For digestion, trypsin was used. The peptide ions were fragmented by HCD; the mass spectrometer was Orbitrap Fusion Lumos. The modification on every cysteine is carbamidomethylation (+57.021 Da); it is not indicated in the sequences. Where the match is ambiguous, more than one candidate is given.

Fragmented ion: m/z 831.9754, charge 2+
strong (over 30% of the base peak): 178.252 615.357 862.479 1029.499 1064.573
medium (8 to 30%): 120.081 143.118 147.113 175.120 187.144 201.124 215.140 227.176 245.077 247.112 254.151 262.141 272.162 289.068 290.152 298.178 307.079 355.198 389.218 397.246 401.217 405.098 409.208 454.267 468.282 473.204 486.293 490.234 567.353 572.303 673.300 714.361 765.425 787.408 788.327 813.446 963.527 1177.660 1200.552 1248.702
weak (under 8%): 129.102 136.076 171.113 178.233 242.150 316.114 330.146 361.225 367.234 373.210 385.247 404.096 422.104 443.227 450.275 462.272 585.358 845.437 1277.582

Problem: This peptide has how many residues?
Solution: 16 amino acid residues.

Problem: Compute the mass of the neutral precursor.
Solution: 1661.936 Da [(m/z − 1.00728) × 2].

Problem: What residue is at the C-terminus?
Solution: Arginine, R.

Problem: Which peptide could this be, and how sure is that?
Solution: TLTVAITTPPPAVPER [high, 99%]

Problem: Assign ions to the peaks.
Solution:
| m/z | ion |
|---|---|
| 175.12 | y1 |
| 187.14 | a2 |
| 215.14 | b2 |
| 254.15 | internal TVA-H2O |
| 272.16 | internal TVA |
| 298.18 | b3-H2O |
| 385.25 | internal LTVA |
| 397.25 | b4-H2O |
| 401.22 | y3 |
| 462.27 | internal PPPAV |
| 468.28 | b5-H2O |
| 486.29 | b5 |
| 765.43 | y7 |
| 862.48 | y8 |
| 963.53 | y9 |
| 1064.57 | y10 |
| 1177.66 | y11 |
| 1248.70 | y12 |

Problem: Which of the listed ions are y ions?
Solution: y1, y3, y7, y8, y9, y10, y11 and y12.

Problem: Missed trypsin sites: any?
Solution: No site was missed.

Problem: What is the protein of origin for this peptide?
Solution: Copper amine oxidase-like protein (Moth_2083, Q2RGR3), residues 140 to 155 (not unique: other genes encoding it, 2).

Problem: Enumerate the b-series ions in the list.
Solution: b2 and b5.